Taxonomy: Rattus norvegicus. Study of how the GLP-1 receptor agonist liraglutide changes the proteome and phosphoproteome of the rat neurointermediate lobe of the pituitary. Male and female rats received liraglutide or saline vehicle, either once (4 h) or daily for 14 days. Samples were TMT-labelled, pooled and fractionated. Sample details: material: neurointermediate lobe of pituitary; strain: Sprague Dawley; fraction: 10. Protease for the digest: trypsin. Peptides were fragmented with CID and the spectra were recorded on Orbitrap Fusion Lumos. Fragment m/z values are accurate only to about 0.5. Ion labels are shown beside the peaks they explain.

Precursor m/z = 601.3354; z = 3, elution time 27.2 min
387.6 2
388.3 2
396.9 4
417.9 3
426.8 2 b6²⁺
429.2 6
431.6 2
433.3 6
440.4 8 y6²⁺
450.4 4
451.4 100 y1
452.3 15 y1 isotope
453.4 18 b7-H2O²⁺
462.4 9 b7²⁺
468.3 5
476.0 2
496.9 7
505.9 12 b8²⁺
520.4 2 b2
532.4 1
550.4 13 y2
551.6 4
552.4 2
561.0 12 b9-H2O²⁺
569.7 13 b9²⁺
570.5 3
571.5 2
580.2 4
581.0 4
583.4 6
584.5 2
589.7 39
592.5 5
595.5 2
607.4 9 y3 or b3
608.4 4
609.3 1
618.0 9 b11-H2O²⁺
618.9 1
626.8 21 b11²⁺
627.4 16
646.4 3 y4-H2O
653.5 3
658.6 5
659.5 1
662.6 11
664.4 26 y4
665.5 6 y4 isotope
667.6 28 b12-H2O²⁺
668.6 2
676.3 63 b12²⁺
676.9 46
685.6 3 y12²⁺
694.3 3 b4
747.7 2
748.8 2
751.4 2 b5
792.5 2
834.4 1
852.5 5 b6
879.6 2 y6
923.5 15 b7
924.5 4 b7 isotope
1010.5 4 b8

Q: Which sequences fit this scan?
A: {"[+304.2071]-QSSSGTASQGGVK[+304.2071]": "99%"}

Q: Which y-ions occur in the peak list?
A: y1, y2, y4, y6 and y12.

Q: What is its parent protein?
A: Negative elongation factor E (Nelfe, A0A8J8XR86), residues 53 to 65; number of other genes with the same peptide: 1.